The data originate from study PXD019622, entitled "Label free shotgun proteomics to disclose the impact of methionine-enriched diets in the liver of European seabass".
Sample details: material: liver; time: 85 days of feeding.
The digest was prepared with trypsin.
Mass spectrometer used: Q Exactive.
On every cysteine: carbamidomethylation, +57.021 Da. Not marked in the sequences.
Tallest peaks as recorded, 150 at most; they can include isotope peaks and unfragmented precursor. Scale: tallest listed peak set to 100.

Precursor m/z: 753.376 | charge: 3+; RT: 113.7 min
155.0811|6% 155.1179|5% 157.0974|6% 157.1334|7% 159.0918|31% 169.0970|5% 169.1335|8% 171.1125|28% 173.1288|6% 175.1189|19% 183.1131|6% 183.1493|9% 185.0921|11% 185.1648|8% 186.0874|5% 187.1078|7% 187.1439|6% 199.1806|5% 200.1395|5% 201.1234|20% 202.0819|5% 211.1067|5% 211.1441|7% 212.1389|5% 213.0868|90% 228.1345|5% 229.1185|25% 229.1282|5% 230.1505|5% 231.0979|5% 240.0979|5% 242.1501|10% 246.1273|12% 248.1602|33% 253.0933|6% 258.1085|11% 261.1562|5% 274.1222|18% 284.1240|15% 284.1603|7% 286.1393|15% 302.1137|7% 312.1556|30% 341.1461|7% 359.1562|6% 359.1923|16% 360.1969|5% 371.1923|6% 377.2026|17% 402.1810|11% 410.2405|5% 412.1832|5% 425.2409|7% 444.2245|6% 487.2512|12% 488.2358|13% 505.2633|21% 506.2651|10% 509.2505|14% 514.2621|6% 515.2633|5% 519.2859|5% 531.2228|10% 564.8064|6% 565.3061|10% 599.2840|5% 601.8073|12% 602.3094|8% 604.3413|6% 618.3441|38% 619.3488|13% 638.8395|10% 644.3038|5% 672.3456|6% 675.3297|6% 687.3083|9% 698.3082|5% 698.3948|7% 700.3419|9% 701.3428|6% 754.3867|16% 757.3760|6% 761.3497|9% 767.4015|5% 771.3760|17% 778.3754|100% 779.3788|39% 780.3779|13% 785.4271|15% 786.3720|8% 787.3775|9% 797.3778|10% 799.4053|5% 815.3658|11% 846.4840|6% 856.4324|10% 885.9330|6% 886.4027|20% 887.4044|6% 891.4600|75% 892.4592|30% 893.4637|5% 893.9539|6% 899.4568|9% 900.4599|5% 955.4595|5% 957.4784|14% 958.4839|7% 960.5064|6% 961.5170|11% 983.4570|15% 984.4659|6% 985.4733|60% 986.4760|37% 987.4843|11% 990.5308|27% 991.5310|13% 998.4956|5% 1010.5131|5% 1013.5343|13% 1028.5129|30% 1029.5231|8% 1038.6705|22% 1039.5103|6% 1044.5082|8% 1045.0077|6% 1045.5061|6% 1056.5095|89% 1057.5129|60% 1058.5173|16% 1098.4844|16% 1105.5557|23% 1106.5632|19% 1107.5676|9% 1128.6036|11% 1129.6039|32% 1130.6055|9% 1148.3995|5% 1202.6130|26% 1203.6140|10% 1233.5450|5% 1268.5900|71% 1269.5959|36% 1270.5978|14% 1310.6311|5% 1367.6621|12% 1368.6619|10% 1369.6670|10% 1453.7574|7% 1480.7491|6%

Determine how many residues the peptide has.
It has 19 residues.

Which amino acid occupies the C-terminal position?
Lysine, written K.

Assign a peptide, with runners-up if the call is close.
1. GLDWVREEAPDVLCLQETK (99%)

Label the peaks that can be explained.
{"248.16": "y2", "377.20": "y3", "505.26": "y4", "618.34": "y5", "778.38": "y6", "891.46": "y7", "990.53": "y8", "1105.56": "y9", "1202.61": "y10", "601.81": "y10(2+)", "893.95": "y15(2+)", "1044.51": "y17(2+)", "171.11": "b2", "286.14": "b3", "856.43": "b7", "985.47": "b8", "1056.51": "b9", "1268.59": "b11", "1367.66": "b12", "1480.75": "b13", "230.15": "y2-H2O", "359.19": "y3-H2O", "487.25": "y4-H2O", "488.24": "y4-NH3", "761.35": "y6-NH3", "675.33": "b12-H2O(2+)", "957.48": "a8", "1028.51": "a9", "169.10": "internal-AP", "185.09": "internal-PD-CO", "201.12": "internal-LD-CO", "213.09": "internal-PD", "229.12": "internal-LD", "231.10": "internal-ET", "240.10": "internal-QE-H2O", "242.15": "internal-LQ", "246.13": "internal-LC-CO", "258.11": "internal-QE", "274.12": "internal-LC", "284.12": "internal-APD", "302.11": "internal-DW", "312.16": "internal-PDV", "341.15": "internal-QET-H2O", "359.16": "internal-QET", "371.19": "internal-LQE", "402.18": "internal-CLQ", "425.24": "internal-PDVL", "514.26": "internal-LDWV", "515.26": "internal-LCLQ", "531.22": "internal-CLQE", "159.09": "immonium W", "360.20": "y3-H2O isotope", "506.27": "y4 isotope", "602.31": "y10(2+) isotope", "619.35": "y5 isotope", "779.38": "y6 isotope", "780.38": "y6 2nd isotope", "892.46": "y7 isotope", "893.46": "y7 2nd isotope", "958.48": "a8 isotope", "986.48": "b8 isotope", "987.48": "b8 2nd isotope", "991.53": "y8 isotope", "1029.52": "a9 isotope", "1045.01": "y17(2+) isotope", "1045.51": "y17(2+) 2nd isotope", "1057.51": "b9 isotope", "1058.52": "b9 2nd isotope", "1106.56": "y9 isotope", "1107.57": "y9 2nd isotope", "1203.61": "y10 isotope", "1269.60": "b11 isotope", "1270.60": "b11 2nd isotope", "1368.66": "b12 isotope", "1369.67": "b12 2nd isotope"}

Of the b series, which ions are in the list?
b2, b3, b7, b8, b9, b11, b12 and b13.